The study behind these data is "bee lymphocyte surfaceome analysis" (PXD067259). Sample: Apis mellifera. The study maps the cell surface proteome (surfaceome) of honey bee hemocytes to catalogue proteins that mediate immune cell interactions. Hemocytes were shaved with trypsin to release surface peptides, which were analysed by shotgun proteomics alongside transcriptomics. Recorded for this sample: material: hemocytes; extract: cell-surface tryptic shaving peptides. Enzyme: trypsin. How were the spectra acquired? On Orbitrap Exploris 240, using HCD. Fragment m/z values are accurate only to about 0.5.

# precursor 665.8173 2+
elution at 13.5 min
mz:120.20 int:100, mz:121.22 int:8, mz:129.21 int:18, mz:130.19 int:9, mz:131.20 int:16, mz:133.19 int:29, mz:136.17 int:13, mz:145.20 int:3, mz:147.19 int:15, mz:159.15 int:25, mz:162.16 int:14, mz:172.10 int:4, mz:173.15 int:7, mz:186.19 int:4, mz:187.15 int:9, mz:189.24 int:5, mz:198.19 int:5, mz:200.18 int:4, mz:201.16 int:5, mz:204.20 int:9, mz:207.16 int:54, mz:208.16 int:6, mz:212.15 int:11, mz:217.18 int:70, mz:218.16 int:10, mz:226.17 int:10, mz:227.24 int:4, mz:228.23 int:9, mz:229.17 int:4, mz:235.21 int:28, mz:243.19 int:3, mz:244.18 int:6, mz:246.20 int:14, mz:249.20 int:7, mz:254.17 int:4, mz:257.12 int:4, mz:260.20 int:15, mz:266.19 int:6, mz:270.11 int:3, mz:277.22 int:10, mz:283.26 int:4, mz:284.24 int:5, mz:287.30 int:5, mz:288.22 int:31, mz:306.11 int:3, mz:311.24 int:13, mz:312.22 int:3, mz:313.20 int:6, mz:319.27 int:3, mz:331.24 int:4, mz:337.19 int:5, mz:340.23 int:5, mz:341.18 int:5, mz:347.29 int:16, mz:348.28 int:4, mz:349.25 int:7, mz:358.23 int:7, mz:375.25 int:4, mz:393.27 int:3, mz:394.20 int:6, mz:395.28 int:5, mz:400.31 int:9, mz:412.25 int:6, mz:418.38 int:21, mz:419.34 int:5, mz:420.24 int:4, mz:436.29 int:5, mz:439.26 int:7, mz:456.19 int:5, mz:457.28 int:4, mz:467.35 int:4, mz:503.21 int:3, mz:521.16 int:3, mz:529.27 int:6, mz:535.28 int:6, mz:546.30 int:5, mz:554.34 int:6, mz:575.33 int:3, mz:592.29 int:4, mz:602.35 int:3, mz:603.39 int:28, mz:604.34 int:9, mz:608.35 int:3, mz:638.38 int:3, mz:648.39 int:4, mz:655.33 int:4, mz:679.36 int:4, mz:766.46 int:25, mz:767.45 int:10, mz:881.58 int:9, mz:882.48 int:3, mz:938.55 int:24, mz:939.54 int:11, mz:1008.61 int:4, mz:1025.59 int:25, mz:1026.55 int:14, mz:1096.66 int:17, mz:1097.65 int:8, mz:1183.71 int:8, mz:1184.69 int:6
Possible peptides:
#1 FSASGDYGQATVK, almost certain
Mods: none
Monoisotopic mass: 1329.6201 Da
Precursor error: -0.0 ppm
Explained intensity: 49%
Residues whose order the peaks leave open: none
Peak assignments:
147.19	y1
246.20	y2
347.29	y3
418.38	y4
546.30	y5
603.39	y6
766.46	y7
881.58	y8
938.55	y9
1025.59	y10
1096.66	y11
1183.71	y12
235.21	b2
393.27	b4
129.21	y1-H2O
228.23	y2-H2O
400.31	y4-H2O
1008.61	y10-NH3
217.18	b2-H2O
288.22	b3-H2O
375.25	b4-H2O
207.16	a2
136.17	immonium Y
419.34	y4 iso1
604.34	y6 iso1
767.45	y7 iso1
882.48	y8 iso1
939.54	y9 iso1
1026.55	y10 iso1
1097.65	y11 iso1